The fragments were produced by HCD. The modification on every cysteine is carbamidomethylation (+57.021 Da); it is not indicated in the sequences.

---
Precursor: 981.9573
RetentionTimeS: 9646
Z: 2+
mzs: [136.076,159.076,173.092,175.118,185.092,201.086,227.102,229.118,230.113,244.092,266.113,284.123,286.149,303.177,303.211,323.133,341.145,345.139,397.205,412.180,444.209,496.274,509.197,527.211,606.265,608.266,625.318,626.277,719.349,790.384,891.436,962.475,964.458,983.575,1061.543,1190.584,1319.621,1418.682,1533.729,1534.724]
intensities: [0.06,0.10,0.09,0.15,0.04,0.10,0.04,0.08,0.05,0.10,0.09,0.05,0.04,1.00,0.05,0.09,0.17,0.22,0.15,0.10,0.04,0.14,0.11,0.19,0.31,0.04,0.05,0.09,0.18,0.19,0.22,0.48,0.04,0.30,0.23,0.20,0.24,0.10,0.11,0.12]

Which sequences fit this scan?
EATGADVEEVATAIGMDQR (99%)

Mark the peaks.
159.076 -> internal TG | 173.092 -> a2 | 175.118 -> y1 | 201.086 -> b2 | 229.118 -> internal VE | 230.113 -> internal ATG | 244.092 -> internal DQ | 284.123 -> b3-H2O | 286.149 -> y2-NH3 | 303.177 -> y2 | 341.145 -> b4-H2O | 345.139 -> internal TGAD | 412.180 -> b5-H2O | 527.211 -> b6-H2O | 606.265 -> y5 | 626.277 -> b7-H2O | 719.349 -> y6 | 790.384 -> y7 | 891.436 -> y8 | 962.475 -> y9 | 1061.543 -> y10 | 1190.584 -> y11 | 1319.621 -> y12 | 1418.682 -> y13 | 1533.729 -> y14 | 1534.724 -> y14 13C